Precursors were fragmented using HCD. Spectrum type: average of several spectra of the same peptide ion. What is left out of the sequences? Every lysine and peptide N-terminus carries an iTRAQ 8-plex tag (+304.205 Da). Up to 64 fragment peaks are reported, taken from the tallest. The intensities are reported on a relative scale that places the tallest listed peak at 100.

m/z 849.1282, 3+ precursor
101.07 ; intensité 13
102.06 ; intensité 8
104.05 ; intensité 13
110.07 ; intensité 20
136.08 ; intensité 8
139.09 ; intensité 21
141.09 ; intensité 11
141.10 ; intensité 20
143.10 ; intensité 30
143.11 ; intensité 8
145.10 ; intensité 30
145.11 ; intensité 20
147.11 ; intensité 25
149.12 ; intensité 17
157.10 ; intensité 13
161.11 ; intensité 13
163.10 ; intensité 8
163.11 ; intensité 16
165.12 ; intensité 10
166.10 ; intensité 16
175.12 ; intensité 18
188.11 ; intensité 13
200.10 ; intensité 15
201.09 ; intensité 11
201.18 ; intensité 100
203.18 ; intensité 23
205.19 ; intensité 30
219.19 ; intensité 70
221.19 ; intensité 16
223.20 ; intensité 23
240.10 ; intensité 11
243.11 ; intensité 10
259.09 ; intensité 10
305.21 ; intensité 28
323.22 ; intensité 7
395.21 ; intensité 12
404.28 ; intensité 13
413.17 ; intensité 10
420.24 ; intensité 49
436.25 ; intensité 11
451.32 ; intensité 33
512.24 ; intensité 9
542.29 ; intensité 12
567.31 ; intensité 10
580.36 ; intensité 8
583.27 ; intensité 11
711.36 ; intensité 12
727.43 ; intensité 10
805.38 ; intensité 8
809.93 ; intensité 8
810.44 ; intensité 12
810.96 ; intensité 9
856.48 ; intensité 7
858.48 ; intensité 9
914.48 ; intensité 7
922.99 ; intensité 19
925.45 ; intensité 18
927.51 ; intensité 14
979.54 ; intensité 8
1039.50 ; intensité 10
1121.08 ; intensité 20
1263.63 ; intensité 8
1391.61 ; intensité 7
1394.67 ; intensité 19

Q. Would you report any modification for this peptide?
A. No modifications to list.

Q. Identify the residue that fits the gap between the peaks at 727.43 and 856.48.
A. With a residue mass of 129.04, glutamate (E) matches the gap of 129.05.

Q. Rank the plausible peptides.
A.
#1 DFGSVDNFKAEFEK, secure, 99%

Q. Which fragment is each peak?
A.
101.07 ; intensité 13 [?]
102.06 ; intensité 8 [E immonium]
104.05 ; intensité 13 [?]
110.07 ; intensité 20 [?]
136.08 ; intensité 8 [?]
139.09 ; intensité 21 [?]
141.09 ; intensité 11 [?]
141.10 ; intensité 20 [?]
143.10 ; intensité 30 [?]
143.11 ; intensité 8 [?]
145.10 ; intensité 30 [?]
145.11 ; intensité 20 [?]
147.11 ; intensité 25 [?]
149.12 ; intensité 17 [?]
157.10 ; intensité 13 [?]
161.11 ; intensité 13 [?]
163.10 ; intensité 8 [?]
163.11 ; intensité 16 [?]
165.12 ; intensité 10 [?]
166.10 ; intensité 16 [?]
175.12 ; intensité 18 [?]
188.11 ; intensité 13 [?]
200.10 ; intensité 15 [?]
201.09 ; intensité 11 [?]
201.18 ; intensité 100 [?]
203.18 ; intensité 23 [?]
205.19 ; intensité 30 [?]
219.19 ; intensité 70 [?]
221.19 ; intensité 16 [?]
223.20 ; intensité 23 [?]
240.10 ; intensité 11 [?]
243.11 ; intensité 10 [?]
259.09 ; intensité 10 [?]
305.21 ; intensité 28 [whole tag]
323.22 ; intensité 7 [?]
395.21 ; intensité 12 [?]
404.28 ; intensité 13 [?]
413.17 ; intensité 10 [?]
420.24 ; intensité 49 [b1]
436.25 ; intensité 11 [?]
451.32 ; intensité 33 [y1]
512.24 ; intensité 9 [?]
542.29 ; intensité 12 [?]
567.31 ; intensité 10 [b2]
580.36 ; intensité 8 [y2]
583.27 ; intensité 11 [?]
711.36 ; intensité 12 [b4]
727.43 ; intensité 10 [y3]
805.38 ; intensité 8 [?]
809.93 ; intensité 8 [b9 2+]
810.44 ; intensité 12 [b5]
810.96 ; intensité 9 [y8 2+]
856.48 ; intensité 7 [y4]
858.48 ; intensité 9 [?]
914.48 ; intensité 7 [?]
922.99 ; intensité 19 [?]
925.45 ; intensité 18 [b6]
927.51 ; intensité 14 [y5]
979.54 ; intensité 8 [?]
1039.50 ; intensité 10 [b7]
1121.08 ; intensité 20 [?]
1263.63 ; intensité 8 [?]
1391.61 ; intensité 7 [?]
1394.67 ; intensité 19 [?]

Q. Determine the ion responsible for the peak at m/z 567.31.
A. For m/z 567.31, the assignment is b2: the first 2 residues (DF), charge 1+.

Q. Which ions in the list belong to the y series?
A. y1, y2, y3, y4, y5 and y8.

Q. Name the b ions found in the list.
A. b1, b2, b4, b5, b6, b7 and b9.

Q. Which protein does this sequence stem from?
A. Superoxide dismutase [Mn] (sodA, P00448), residues 106 to 119.